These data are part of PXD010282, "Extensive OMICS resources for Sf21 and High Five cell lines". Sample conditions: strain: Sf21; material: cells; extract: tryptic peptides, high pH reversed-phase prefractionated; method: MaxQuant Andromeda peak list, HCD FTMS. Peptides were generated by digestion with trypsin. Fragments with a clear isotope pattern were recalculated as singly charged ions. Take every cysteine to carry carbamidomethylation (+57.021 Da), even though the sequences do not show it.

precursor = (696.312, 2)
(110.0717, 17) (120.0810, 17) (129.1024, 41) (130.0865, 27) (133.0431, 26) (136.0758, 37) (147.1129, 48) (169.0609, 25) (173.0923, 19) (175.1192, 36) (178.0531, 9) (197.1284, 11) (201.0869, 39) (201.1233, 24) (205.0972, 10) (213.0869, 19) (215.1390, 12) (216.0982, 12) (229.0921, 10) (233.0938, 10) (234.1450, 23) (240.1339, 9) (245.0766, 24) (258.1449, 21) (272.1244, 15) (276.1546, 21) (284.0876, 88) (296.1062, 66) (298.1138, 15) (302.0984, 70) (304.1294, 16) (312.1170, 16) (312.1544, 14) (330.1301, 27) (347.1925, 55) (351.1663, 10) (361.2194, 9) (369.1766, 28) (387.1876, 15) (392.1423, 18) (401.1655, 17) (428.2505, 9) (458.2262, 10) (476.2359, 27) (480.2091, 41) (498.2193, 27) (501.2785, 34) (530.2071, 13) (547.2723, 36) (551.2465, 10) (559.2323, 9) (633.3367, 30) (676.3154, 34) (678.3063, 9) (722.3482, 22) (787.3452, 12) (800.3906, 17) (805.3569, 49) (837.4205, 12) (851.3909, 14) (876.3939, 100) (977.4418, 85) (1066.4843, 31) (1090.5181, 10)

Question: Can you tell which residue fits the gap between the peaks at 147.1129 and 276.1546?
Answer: Spacing 129.0417 -> glutamate (E), residue mass 129.0426.

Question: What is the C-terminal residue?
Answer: K, lysine.

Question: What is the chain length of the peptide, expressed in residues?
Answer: The peptide has 13 residues.

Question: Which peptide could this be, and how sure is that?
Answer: EGDLTAEEAEAEK (very high, 99%)

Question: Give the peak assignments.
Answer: y1-H2O 129.1024; y1-NH3 130.0865; y1 147.1129; b2-H2O 169.0609; int TA 173.0923; int LT-H2O 197.1284; int AE 201.0869; int LT 215.1390; y2-H2O 258.1449; int AEA 272.1244; y2 276.1546; b3-H2O 284.0876; b3 302.0984; int AEE-H2O 312.1170; int AEE 330.1301; y3 347.1925; int GDLT 387.1876; int AEEA 401.1655; y4-H2O 458.2262; y4 476.2359; b5-H2O 498.2193; y5 547.2723; y6 676.3154; y7-H2O 787.3452; y7 805.3569; y8 876.3939; y9 977.4418; y10 1090.5181

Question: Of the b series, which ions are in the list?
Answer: b3.